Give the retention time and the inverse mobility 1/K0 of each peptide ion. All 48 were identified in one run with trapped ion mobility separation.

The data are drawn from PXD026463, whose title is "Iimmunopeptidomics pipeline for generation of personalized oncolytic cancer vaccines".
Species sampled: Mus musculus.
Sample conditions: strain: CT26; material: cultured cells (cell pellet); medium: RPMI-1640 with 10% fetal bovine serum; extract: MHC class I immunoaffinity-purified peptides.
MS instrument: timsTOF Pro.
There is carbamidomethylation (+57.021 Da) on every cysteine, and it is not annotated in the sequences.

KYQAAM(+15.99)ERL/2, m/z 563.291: 9.2 min, 1/K0 0.909
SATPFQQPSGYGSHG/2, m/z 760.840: 14.4 min, 1/K0 1.007
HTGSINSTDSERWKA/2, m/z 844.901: 10.2 min, 1/K0 1.111
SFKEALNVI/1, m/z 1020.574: 21.0 min, 1/K0 1.018
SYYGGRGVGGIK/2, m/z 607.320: 11.2 min, 1/K0 0.991
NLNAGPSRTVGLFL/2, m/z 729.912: 24.6 min, 1/K0 1.038
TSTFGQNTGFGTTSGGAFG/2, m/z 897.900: 22.5 min, 1/K0 1.131
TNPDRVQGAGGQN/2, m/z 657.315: 3.4 min, 1/K0 0.921
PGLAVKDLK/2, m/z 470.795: 16.8 min, 1/K0 0.862
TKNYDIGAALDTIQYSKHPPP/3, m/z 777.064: 19.8 min, 1/K0 1.038
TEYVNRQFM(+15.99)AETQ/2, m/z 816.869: 14.3 min, 1/K0 1.058
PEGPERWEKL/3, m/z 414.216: 14.4 min, 1/K0 0.759
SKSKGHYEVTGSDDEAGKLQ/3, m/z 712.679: 9.7 min, 1/K0 0.906
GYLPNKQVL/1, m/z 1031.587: 16.9 min, 1/K0 0.891
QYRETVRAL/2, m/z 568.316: 11.1 min, 1/K0 0.926
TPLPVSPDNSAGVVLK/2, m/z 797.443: 20.9 min, 1/K0 1.118
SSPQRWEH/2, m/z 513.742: 12.0 min, 1/K0 0.853
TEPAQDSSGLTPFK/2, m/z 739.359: 17.3 min, 1/K0 1.033
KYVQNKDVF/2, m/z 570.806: 11.2 min, 1/K0 0.937
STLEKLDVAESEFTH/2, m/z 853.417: 19.7 min, 1/K0 1.098
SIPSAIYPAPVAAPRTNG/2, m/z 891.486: 20.5 min, 1/K0 1.146
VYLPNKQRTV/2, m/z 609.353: 11.1 min, 1/K0 0.978
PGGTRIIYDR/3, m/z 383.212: 11.8 min, 1/K0 0.752
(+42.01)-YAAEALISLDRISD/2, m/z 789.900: 26.9 min, 1/K0 1.064
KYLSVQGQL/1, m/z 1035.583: 16.3 min, 1/K0 1.038
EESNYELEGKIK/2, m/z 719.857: 12.8 min, 1/K0 1.033
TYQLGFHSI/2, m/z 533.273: 20.3 min, 1/K0 0.866
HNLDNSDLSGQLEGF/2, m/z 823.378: 22.0 min, 1/K0 1.073
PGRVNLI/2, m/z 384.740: 15.7 min, 1/K0 0.767
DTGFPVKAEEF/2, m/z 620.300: 21.8 min, 1/K0 0.919
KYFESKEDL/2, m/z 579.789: 12.4 min, 1/K0 0.921
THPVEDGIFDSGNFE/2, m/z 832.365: 21.8 min, 1/K0 1.076
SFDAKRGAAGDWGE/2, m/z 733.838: 13.6 min, 1/K0 1.028
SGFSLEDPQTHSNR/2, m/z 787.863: 13.4 min, 1/K0 1.080
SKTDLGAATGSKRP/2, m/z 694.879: 14.2 min, 1/K0 1.046
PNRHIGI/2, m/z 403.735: 3.3 min, 1/K0 0.782
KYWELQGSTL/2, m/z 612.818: 20.7 min, 1/K0 0.954
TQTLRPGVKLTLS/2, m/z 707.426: 16.9 min, 1/K0 1.025
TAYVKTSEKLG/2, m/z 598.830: 10.7 min, 1/K0 0.975
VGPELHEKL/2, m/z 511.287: 12.9 min, 1/K0 0.865
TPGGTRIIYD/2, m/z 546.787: 14.5 min, 1/K0 0.878
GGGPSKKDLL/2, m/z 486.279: 9.7 min, 1/K0 0.879
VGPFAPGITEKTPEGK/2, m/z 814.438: 15.8 min, 1/K0 1.142
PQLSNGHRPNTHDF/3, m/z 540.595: 11.1 min, 1/K0 0.804
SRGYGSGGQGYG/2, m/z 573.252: 3.8 min, 1/K0 0.887
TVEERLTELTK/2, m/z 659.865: 15.7 min, 1/K0 1.005
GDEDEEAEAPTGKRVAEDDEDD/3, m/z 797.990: 12.5 min, 1/K0 0.927
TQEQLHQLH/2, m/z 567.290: 9.0 min, 1/K0 0.941